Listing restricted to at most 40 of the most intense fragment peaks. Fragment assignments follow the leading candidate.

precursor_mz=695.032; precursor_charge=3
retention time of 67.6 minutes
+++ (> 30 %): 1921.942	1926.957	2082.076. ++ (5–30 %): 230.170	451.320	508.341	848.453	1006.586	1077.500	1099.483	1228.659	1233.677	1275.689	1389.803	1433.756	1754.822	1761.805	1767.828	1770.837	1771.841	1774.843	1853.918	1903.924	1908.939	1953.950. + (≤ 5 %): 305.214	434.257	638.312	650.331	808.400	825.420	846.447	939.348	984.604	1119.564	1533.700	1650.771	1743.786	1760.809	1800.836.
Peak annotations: 451.320 y1+, 984.604 y6+, 1275.689 y9+, 1433.756 y11+, 825.420 y13++, 434.257 b1+, 650.331 b3+, 808.400 b5+, 1099.483 b8+, 1533.700 b12+, 305.214 cleaved tag
What it could be: {"[+304.2071]-ESESAPGDFSLSVK[+304.2071] and a sodium ion in place of a proton (+21.982 Da), position not fixed by the fragments": "40%", "other": "60%"}
Observed mass: 2082.074 Da

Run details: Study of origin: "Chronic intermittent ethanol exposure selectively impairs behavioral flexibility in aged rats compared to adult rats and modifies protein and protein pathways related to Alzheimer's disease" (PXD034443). The sample was taken from Rattus norvegicus. The sample: material: hippocampus; time: young adult (8 weeks old at start); tmt mix: ethanol gavage and water gavage rats; fraction: 20. The proteins were cleaved with trypsin. Acquisition instrument: Q Exactive HF.